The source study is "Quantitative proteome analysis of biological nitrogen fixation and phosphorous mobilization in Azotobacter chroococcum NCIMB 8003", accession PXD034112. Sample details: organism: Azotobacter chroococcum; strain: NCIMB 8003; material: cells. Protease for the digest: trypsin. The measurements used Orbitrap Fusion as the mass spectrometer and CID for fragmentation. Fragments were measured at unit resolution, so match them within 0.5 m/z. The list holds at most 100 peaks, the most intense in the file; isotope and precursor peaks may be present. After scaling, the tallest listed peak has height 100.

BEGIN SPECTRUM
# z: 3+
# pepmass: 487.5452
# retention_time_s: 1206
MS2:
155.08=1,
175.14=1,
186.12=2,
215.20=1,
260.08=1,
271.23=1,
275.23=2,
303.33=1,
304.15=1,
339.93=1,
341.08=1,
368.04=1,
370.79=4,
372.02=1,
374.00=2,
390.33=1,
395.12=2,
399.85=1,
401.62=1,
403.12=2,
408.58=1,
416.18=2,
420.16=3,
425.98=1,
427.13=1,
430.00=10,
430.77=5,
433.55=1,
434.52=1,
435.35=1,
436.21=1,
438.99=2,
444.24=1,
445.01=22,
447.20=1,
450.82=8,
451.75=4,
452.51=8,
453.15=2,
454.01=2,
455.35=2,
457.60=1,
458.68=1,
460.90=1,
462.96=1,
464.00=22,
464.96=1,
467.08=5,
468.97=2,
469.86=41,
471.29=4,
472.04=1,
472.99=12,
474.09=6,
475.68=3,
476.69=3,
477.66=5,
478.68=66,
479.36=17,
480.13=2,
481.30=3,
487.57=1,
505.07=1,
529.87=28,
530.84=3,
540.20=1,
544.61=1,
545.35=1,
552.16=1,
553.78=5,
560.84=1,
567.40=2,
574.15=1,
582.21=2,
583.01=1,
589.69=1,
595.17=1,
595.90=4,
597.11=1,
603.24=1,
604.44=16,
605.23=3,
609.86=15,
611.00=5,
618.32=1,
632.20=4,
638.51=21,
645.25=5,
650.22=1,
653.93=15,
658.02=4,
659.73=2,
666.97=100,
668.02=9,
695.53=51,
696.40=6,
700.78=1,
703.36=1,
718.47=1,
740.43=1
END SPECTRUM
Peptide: AGGGC[Carbamidomethyl]SAC[Carbamidomethyl]HEGIER
Confidence: 99%
Also possible: none
Modifications: carbamidomethylation on C5 and carbamidomethylation on C8 | Elemental formula: C55H89N21O22S2 | Monoisotopic mass: 1459.5932 Da | Matched intensity: 44% | Backbone bonds with an ion: 7 of 13 | Measured neutral mass: 1459.614 Da
Fragment matches:
mz,ion
403.12,b5
430.00,b9(2+)
445.01,y12(3+)
450.82,y7(2+)
464.00,y13(3+)
529.87,y9(2+)
609.86,y10(2+)
638.51,y11(2+)
666.97,y12(2+)
695.53,y13(2+)